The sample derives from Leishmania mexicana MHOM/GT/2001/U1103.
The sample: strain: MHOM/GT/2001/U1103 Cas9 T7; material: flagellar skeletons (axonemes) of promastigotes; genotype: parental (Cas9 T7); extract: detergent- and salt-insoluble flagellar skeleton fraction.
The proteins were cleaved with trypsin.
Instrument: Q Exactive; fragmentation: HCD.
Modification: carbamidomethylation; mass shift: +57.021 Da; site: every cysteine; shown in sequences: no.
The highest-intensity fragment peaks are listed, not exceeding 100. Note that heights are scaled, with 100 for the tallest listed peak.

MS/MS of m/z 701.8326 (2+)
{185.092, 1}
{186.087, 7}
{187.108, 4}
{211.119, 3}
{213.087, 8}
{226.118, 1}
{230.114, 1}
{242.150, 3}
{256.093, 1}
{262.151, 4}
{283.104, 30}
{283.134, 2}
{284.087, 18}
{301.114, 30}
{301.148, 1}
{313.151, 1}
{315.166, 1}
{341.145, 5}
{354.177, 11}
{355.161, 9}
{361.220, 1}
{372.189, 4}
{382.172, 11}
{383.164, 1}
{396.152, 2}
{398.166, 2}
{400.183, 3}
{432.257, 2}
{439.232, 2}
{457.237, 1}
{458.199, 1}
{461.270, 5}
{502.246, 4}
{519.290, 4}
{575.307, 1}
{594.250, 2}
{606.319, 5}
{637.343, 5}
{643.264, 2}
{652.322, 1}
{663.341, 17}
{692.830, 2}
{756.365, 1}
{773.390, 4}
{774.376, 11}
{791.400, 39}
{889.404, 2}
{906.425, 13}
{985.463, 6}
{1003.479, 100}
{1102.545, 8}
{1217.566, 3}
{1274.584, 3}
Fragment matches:
- y2 +SR, 262.151
- y3 +V, 361.220
- y4 +A, 432.257
- y5 +S, 519.290
- y6 +S, 606.319
- y7 +G, 663.341
- y8 +Q, 791.400
- y9 +D, 906.425
- y10 +P, 1003.479
- y10++, 502.246
- y11 +V, 1102.545
- y12 +D, 1217.566
- y13 +G, 1274.584
- b2 +QG, 186.087
- b3 +D, 301.114
- b4 +V, 400.183
- y8-H2O, 773.390
- y8-NH3, 774.376
- y9-NH3, 889.404
- y10-H2O, 985.463
- b3-H2O, 283.104
- b3-NH3, 284.087
- b4-H2O, 382.172
- b6-H2O, 594.250
- a4, 372.189
- precursor-H2O++, 692.830
- internal-PD-CO, 185.092
- internal-VS, 187.108
- internal-PD, 213.087
- internal-PDQ, 341.145
- internal-PDQG, 398.166
Putative peptide: QGDVPDQGSSAVSR 0.99
Monoisotopic mass: 1401.6484 Da
Error: +1.6 ppm
Protein match: Uncharacterized protein (LMXM_33_0630, E9B4N2)